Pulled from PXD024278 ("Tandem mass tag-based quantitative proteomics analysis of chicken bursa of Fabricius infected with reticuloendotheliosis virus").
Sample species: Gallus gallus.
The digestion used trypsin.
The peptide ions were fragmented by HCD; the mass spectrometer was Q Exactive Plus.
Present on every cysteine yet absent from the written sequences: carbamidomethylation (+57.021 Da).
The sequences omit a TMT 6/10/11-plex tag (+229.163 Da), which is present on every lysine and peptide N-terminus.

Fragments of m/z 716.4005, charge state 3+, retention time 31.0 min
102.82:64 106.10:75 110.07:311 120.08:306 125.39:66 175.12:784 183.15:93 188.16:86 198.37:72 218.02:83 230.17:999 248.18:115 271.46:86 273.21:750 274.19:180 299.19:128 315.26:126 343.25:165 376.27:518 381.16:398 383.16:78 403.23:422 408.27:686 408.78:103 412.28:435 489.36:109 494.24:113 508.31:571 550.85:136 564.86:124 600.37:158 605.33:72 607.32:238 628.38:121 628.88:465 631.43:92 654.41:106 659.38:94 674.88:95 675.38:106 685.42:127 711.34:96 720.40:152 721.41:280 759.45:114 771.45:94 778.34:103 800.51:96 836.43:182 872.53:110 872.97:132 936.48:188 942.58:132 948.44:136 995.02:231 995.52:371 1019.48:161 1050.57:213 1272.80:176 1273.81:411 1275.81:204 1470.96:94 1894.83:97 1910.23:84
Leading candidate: LKDAEIAGLMEDLDR (confident)
Modified residues: only the fixed ones
Formula: C87[13C]8H161N21[15N]2O30S
Precursor mass error: +4.1 ppm
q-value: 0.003
Source protein: Protein S100-A6 (S100A6, Q98953)
Position in protein: 48-62
Species: Gallus gallus
Neutral mass: 2146.180 Da
Residues the ladder does not order: K2-D3, A4-E5, M10-D12, L13-D14
Peak identities: 230.17 intact tag, 175.12 y1+, 408.27 b3++, 508.31 b5++, 628.88 b8++, 403.23 y3+, 381.16 y6-NH3++, 343.25 b1+, 1019.48 y9+, 600.37 b7++, 948.44 y8+, 872.97 b12++, 685.42 b9++, 315.26 a1+, 564.86 b6++, 778.34 y6+